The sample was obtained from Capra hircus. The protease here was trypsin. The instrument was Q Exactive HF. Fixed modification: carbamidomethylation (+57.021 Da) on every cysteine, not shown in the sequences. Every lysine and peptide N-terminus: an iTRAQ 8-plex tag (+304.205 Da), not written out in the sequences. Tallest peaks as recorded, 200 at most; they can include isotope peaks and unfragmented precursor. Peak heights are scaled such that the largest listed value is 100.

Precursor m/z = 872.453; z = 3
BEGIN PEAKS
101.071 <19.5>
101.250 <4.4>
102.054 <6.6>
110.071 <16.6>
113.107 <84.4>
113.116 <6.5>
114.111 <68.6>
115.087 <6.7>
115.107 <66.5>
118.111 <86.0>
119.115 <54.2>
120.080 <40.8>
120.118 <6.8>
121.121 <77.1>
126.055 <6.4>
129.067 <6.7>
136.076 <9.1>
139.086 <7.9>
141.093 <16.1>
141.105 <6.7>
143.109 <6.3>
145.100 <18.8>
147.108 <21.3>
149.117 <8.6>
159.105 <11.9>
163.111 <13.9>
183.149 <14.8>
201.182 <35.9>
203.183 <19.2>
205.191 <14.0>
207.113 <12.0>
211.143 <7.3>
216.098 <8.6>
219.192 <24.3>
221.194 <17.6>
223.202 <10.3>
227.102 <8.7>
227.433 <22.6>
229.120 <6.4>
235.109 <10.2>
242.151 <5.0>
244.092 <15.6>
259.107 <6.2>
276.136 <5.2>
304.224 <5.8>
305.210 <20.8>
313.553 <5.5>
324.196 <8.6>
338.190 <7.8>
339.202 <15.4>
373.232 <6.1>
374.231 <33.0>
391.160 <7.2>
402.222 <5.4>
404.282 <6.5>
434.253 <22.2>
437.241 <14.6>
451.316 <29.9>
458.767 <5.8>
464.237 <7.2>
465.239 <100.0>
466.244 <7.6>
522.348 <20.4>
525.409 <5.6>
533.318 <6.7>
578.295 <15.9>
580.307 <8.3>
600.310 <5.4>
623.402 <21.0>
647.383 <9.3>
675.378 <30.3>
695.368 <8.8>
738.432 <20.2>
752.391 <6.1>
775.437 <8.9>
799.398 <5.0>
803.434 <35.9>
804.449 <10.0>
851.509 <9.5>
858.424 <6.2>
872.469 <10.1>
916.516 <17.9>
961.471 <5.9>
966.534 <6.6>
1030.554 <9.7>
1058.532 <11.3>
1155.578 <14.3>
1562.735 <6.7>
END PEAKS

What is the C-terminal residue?
K, lysine.

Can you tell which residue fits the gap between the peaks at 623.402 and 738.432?
The gap amounts to 115.030; the matching residue is aspartate (D) at residue mass 115.027.

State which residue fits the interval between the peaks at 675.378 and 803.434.
A gap of 128.056 fits glutamine (Q), residue mass 128.059.

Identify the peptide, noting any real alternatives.
CPIQLNEGASFQDLDTAK
Conf.: 99%

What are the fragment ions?
101.071 [immonium Q] | 102.054 [immonium E] | 113.107 [reporter ion] | 113.116 [reporter ion] | 114.111 [reporter ion] | 115.107 [reporter ion] | 118.111 [reporter ion] | 119.115 [reporter ion] | 120.118 [reporter ion] | 121.121 [reporter ion] | 216.098 [int(GAS)] | 305.210 [intact tag] | 339.202 [int(PIQ)] | 391.160 [int(FQD)] | 437.241 [a1] | 451.316 [y1] | 465.239 [b1] | 466.244 [b1 iso1] | 522.348 [y2] | 623.402 [y3] | 647.383 [a3] | 675.378 [b3] | 695.368 [int(PIQLNE)] | 738.432 [y4] | 775.437 [a4] | 803.434 [b4] | 851.509 [y5] | 916.516 [b5] | 966.534 [y6] | 1030.554 [b6]

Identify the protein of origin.
RAB7A interacting MON1-CCZ1 complex subunit 1 (RIMOC1, A0A8C2P7W0), residues 178 to 195.